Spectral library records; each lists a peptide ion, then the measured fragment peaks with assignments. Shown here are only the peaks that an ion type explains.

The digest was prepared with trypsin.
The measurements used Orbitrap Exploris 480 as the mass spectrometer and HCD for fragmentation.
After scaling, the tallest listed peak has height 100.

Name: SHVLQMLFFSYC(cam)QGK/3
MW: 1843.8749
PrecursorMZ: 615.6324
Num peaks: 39
120.081 100 immonium F
129.102 6 y1-H2O
130.086 2 y1-NH3
133.043 7 immonium C(cam)
136.076 6 immonium Y
147.113 4 y1
204.135 5 y2
207.113 3 int FS-CO
225.098 13 b2
235.108 2 int FS
283.159 3 b5++
289.097 5 int C(cam)Q
296.173 2 a3
314.182 5 y3-H2O
315.167 6 y3-NH3
324.103 3 int YC(cam)
324.168 17 b3
332.193 7 y3
382.177 3 int FFS
398.172 2 int FSY
437.250 9 b4
474.215 2 y4-H2O
475.196 3 y4-NH3
492.223 17 y4
537.314 2 a5
565.309 36 b5
655.288 14 y5
668.356 4 a6
679.330 5 b6-NH3
696.351 40 b6
724.306 3 y6-H2O
742.319 36 y6
781.442 6 a7
791.421 2 b7-H2O
792.409 2 b7-NH3
809.435 15 b7
889.387 26 y7
956.505 7 b8
1036.453 17 y8
Posterior probability: 99%